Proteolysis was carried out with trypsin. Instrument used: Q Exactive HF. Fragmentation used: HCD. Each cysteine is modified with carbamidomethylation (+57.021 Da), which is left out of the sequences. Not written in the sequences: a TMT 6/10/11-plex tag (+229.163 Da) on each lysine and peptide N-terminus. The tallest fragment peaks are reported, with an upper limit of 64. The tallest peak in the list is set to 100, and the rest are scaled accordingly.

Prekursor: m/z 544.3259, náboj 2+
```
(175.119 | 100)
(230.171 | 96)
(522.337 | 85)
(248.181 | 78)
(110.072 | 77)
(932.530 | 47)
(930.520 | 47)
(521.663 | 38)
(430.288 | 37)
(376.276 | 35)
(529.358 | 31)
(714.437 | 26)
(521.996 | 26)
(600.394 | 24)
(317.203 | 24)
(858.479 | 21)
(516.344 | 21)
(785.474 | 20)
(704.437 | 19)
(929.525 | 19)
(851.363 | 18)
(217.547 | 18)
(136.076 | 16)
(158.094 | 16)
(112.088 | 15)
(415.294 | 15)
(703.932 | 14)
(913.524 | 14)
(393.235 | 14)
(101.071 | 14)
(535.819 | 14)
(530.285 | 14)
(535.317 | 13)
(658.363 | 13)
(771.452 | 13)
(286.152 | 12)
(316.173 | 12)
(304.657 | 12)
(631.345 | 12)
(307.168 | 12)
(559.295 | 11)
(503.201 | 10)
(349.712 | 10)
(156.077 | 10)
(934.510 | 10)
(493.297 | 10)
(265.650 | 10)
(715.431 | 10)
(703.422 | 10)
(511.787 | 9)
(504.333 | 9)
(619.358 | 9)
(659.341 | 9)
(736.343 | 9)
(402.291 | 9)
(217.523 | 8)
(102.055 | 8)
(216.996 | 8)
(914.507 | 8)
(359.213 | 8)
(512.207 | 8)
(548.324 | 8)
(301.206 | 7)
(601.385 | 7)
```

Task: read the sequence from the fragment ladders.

Neutral precursor mass: 1086.637 Da, from m/z 544.3259 at charge 2+.

The y ions, taken from the C-terminus, build up from water plus a proton (19.018):
y1 175.119: +156.101 = R
y? 559.295: +384.176 = a gap of unknown composition
y? 658.363: +99.068 = V
y? 771.452: +113.089 = L/I
What is left from the last y ion to MH+: 316.19 = S with the terminal +229.16

b ladder from the N-terminus, baseline proton = 1.007:
b1 317.203: +316.196 = S with the terminal +229.16
b2 430.288: +113.085 = L/I
b3 529.358: +99.070 = V
b4 600.394: +71.036 = A
b5 714.437: +114.043 = N
b6 785.474: +71.037 = A
Between the last b ion and the whole peptide (MH+ - H2O): 284.16 = possibly Q + R

Joining the ladders at b 785.474 and y 175.119: 128.06 = Q

Matched to SLVANAQR, 1086.635 Da calc. Caveat: nothing in these steps tells L from I.

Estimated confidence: 0.99
Identified fragments: 175.119 is y1 | 230.171 is cleaved tag | 430.288 is b2 | 529.358 is b3 | 714.437 is b5 | 600.394 is b4 | 317.203 is b1 | 785.474 is b6 | 158.094 is y1-17 | 112.088 is immonium R-17 | 101.071 is immonium Q | 535.819 is p-18(2+)+i | 535.317 is p-18(2+) | 658.363 is y6 | 771.452 is y7 | 286.152 is y2-17 | 559.295 is y5 | 402.291 is a2